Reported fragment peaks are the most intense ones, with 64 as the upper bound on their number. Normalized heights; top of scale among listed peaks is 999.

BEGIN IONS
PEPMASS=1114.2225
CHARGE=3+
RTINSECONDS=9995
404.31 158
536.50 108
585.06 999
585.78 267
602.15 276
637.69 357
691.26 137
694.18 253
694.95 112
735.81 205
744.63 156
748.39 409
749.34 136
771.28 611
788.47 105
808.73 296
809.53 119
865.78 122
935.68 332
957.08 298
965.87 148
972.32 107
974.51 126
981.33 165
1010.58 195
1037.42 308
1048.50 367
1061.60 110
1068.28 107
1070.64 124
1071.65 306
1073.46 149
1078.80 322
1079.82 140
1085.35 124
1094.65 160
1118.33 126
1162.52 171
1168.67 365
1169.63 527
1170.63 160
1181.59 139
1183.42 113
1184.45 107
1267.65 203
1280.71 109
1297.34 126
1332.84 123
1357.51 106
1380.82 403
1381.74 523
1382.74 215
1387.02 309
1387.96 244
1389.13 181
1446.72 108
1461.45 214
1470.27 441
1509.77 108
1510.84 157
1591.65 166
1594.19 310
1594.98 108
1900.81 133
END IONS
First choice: [+304.2071]-NLQGLLQMAITAGSEEPDPPPEPMSEER
How sure: 0.90
Mods: a TMTpro tag on the N-terminus
Elemental formula: C136[13C]7H231N35[15N]2O50S2
Bond coverage: 10 of 27
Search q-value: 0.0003
Species: Homo sapiens
Residues whose order the peaks leave open: N1-M8, T11-G13, S14-E15, P17-D18, P21-E22, P23-R28
Annotation:
  748.39 y6
  974.51 y8 +PE
  1071.65 y9 +P
  1168.67 y10 +P
  585.06 y10 2+
  1380.82 y12 +PD
  691.26 y12 2+
  1509.77 y13 +E
  602.15 b8 2+
  637.69 b9 2+ +A
  1387.02 b10 +I
  694.18 b10 2+
  808.73 b13 2+ +TAG
  981.33 b16 2+ +SEE
  1297.34 b22 2+
  972.32 b16-H2O 2+
  536.50 y9 2+ or b7 2+
  749.34 y6 M+1
  1387.96 b10 M+1

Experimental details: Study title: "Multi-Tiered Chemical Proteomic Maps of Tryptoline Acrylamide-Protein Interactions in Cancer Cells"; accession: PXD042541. The sample was taken from Homo sapiens. Sample details: strain: Ramos; material: cells. Proteins were proteolysed with trypsin. Fragmentation used: CID. Low-resolution MS/MS; allow 0.5 m/z on fragment masses.